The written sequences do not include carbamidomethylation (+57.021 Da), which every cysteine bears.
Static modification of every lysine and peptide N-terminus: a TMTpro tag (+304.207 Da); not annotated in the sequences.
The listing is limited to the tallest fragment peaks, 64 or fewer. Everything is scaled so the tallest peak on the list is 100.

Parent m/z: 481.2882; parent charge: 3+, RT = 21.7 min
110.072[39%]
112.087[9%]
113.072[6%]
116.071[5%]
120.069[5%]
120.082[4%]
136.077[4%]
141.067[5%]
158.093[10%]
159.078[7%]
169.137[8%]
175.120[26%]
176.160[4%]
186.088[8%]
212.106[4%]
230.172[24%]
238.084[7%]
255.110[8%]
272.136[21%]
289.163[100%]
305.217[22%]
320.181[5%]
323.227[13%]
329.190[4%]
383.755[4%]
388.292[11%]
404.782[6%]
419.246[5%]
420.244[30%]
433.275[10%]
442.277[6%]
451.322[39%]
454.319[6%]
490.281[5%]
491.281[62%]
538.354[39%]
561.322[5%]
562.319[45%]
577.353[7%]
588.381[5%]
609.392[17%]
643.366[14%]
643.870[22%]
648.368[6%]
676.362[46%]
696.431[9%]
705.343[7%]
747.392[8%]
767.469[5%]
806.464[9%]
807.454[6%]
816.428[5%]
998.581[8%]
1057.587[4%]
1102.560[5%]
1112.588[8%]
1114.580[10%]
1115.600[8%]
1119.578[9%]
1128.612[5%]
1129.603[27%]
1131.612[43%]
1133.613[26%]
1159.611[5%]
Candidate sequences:
#1 KAVMDNR (prob. 0.95)
Modifications: only the fixed ones; Formula: C49[13C]14H110N14[15N]4O17S; Precursor error: +4.1 ppm; Intensity explained: 23%; Protein match: Deubiquitinating protein VCPIP1 (Vcpip1, Q8CDG3); Location: 458-464; Organism: Mus musculus
Peak annotations:
110.072[39%] ?
112.087[9%] imm R-NH3
113.072[6%] ?
116.071[5%] ?
120.069[5%] ?
120.082[4%] ?
136.077[4%] ?
141.067[5%] ?
158.093[10%] y1-NH3
159.078[7%] ?
169.137[8%] ?
175.120[26%] y1
176.160[4%] ?
186.088[8%] ?
212.106[4%] y5(3+)
230.172[24%] ?
238.084[7%] ?
255.110[8%] ?
272.136[21%] y2-NH3
289.163[100%] y2
305.217[22%] intact tag
320.181[5%] ?
323.227[13%] ?
329.190[4%] ?
383.755[4%] ?
388.292[11%] ?
404.782[6%] b2(2+)
419.246[5%] ?
420.244[30%] ?
433.275[10%] ?
442.277[6%] ?
451.322[39%] ?
454.319[6%] b3(2+)
490.281[5%] ?
491.281[62%] ?
538.354[39%] ?
561.322[5%] ?
562.319[45%] ?
577.353[7%] b5(2+)
588.381[5%] ?
609.392[17%] ?
643.366[14%] ?
643.870[22%] ?
648.368[6%] ?
676.362[46%] ?
696.431[9%] ?
705.343[7%] y6
747.392[8%] ?
767.469[5%] ?
806.464[9%] ?
807.454[6%] ?
816.428[5%] ?
998.581[8%] ?
1057.587[4%] ?
1102.560[5%] ?
1112.588[8%] ?
1114.580[10%] ?
1115.600[8%] ?
1119.578[9%] ?
1128.612[5%] ?
1129.603[27%] ?
1131.612[43%] ?
1133.613[26%] ?
1159.611[5%] ?

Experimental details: The biological source of the sample is Mus musculus. Sample details: material: medial prefrontal cortex. Protease: trypsin. Instrument of acquisition: Orbitrap Fusion Lumos.